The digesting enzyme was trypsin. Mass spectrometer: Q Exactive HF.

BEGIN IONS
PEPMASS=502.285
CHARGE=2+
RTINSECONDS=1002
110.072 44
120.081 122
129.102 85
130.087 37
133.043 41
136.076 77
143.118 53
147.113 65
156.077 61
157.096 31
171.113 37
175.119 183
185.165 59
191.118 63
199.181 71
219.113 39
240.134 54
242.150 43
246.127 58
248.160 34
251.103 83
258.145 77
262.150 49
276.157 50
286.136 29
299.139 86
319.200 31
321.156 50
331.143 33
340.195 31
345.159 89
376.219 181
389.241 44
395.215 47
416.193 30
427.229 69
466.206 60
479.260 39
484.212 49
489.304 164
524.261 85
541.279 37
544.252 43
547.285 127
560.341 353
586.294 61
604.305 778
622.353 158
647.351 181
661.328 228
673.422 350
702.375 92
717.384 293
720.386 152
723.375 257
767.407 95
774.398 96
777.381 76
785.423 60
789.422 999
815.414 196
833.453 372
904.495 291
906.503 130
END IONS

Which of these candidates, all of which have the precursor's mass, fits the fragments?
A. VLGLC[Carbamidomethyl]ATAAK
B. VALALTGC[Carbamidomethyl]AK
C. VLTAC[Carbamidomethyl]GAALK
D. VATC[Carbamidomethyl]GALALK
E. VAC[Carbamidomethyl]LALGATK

Answer: E, VAC[Carbamidomethyl]LALGATK.

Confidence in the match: 0.99
Fragment assignments:
833.453: y_8
560.341: y_6
673.422: y_7
904.495: y_9
376.219: y_4
489.304: y_5
345.159: internal AC[Carbamidomethyl]L
129.102: y_1-H2O
147.113: y_1
143.118: a_2
242.150: internal ALG
133.043: Imm-C(cam)
130.087: y_1-NH3
171.113: b_2
248.160: y_2
331.143: b_3
319.200: y_3
416.193: internal AC[Carbamidomethyl]LA